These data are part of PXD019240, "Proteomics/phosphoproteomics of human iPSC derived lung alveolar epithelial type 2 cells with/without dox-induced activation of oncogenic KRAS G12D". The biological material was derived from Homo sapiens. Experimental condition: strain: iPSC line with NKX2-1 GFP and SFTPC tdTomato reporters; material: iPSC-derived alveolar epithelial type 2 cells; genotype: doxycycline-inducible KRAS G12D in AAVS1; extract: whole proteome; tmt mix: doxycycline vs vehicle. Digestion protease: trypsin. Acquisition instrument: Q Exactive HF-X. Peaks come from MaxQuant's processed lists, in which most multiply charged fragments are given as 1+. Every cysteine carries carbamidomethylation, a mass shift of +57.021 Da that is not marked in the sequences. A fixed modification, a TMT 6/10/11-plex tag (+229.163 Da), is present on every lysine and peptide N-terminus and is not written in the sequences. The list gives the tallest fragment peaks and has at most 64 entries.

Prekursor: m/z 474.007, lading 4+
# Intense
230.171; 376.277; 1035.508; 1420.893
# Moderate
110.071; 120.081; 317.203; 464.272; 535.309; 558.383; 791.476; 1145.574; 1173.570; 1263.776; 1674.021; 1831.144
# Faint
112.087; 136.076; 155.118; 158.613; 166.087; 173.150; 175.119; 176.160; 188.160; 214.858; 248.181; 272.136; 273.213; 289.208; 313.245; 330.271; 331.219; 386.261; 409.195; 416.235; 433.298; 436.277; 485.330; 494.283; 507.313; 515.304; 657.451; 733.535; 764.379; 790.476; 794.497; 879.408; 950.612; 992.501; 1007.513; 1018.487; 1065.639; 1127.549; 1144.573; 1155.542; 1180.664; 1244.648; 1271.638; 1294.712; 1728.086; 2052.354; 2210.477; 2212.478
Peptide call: SFANDDRHVM(ox)VK
Est. probability: 99%
Chemical formula: C76[13C]8H135N21[15N]2O24S | Matched intensity: 55% | Backbone bonds with an ion: 8 of 11 | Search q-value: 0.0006 | From protein: Spermatid perinuclear RNA-binding protein (STRBP, Q96SI9) | Position in protein: 6-17 | Precursor neutral mass: 1891.999 Da
Fragment annotation: 110.071 is immonium H, 112.087 is immonium R-17, 120.081 is immonium F, 230.171 is whole tag, 289.208 is a1, 317.203 is b1, 376.277 is y1, 409.195 is int. DRH, 436.277 is a2, 464.272 is b2, 507.313 is a3, 535.309 is b3, 558.383 is y3-64, 657.451 is y4-64, 764.379 is b5, 879.408 is b6, 950.612 is y6-64, 1007.513 is a7, 1018.487 is b7-17, 1035.508 is b7, 1065.639 is y7-64, 1155.542 is b8-17, 1180.664 is y8-64, 1271.638 is b9, 1294.712 is y9-64